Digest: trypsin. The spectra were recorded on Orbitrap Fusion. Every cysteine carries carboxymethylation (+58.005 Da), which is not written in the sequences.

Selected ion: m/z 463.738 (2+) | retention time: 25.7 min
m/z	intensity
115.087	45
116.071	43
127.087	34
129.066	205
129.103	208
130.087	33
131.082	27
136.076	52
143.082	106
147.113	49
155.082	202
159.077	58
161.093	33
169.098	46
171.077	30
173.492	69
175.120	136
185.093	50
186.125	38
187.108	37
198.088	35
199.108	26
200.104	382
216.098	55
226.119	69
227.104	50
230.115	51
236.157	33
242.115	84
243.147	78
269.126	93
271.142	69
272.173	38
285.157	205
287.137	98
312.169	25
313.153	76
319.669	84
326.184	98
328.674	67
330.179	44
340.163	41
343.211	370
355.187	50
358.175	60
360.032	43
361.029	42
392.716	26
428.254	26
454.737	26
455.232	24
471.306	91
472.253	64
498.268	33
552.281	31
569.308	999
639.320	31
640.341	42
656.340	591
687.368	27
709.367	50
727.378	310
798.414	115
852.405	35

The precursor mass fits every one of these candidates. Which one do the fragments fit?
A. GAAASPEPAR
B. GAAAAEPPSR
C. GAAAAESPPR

A. The number of matched b and y ions is 14 for A, 8 for B and 9 for C.

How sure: confident
Annotation: y5+ (569.308), y6+ (656.340), b3+ (200.104), y3+ (343.211), y7+ (727.378), y5++ (285.157), b2+ (129.066), y1+ (175.120), y8+ (798.414), int(AA) (143.082), y3-NH3+ (326.184), y6-H2O++ (319.669), a4+ (243.147), b4+ (271.142), y6++ (328.674), y4+ (472.253), b5+ (358.175), int(AS) (159.077), int(AAS) (230.115), y7-H2O+ (709.367), y7-H2O++ (355.187), int(PE) (227.104), int(SP) (185.093), int(PA) (169.098), int(AA-CO) (115.087), a5+ (330.179), b5-H2O+ (340.163), y5-NH3+ (552.281), int(AS-CO) (131.082), int(PE-CO) (199.108), prec-H2O++ (454.737), b6+ (455.232)